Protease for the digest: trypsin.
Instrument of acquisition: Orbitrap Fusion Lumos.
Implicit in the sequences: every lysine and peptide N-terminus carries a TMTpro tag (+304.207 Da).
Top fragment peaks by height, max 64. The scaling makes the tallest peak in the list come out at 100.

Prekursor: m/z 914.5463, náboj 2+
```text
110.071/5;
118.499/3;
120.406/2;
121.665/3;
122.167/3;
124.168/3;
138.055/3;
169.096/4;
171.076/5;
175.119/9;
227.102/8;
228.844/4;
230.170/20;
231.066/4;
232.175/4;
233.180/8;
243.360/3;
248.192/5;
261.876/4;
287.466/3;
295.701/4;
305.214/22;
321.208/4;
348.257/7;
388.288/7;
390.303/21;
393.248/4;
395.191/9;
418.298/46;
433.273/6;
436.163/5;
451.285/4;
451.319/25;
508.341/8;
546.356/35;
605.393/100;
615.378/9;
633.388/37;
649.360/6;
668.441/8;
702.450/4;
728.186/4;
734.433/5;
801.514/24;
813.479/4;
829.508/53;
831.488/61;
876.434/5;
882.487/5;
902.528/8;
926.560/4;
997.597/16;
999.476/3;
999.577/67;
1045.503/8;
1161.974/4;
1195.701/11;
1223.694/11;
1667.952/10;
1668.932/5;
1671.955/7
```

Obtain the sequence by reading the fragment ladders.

The precursor ion (m/z 914.5463, charge 2+) has a neutral mass of 1827.078 Da.

y ions: C-terminus first, starting mass water plus a proton (19.018):
y1 451.319: +432.301 = K(+304.21)
y2 508.341: +57.022 = G
y3 605.393: +97.052 = P
y4 734.433: +129.040 = E
y5 831.488: +97.055 = P
y6 902.528: +71.040 = A
y7 999.577: +97.049 = P
y9 1195.701: +196.124 = possibly P + V
What remains between the final y ion and the whole peptide (MH+)? 632.38 = a gap, not read here

b series | from N-terminus | start H+ (1.007):
b1 418.298: +417.291 = L/I with the terminal +304.21
b2 546.356: +128.058 = Q
b3 633.388: +87.032 = S
b5 829.508: +196.120 = possibly P + V
b6 926.560: +97.052 = P
b7 997.597: +71.037 = A
b9 1223.694: +226.097 = possibly E + P
Interval from the last b ion to the full peptide (MH+ less H2O): 586.38 = a gap, not read here

That gives LQS<196.120>PAPEPGK; these steps do not settle the rest. Leu and Ile weigh the same, so both are written L.

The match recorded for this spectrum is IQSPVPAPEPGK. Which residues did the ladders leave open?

196.120 Da is PV, whose residues add up to 196.121.
The peptide's calculated mass is 1827.075 Da.

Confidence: 0.99
Peak assignments: 169.096: int(PA), 227.102: int(PE), 305.214: tag ion, 390.303: a_1, 395.191: int(PAPE), 418.298: b_1, 451.319: y_1, 508.341: y_2, 546.356: b_2, 605.393: y_3, 615.378: b_3-H2O, 633.388: b_3, 734.433: y_4, 801.514: a_5, 813.479: y_5-H2O, 829.508: b_5, 831.488: y_5, 902.528: y_6, 926.560: b_6, 997.597: b_7, 999.577: y_7, 1195.701: y_9, 1223.694: b_9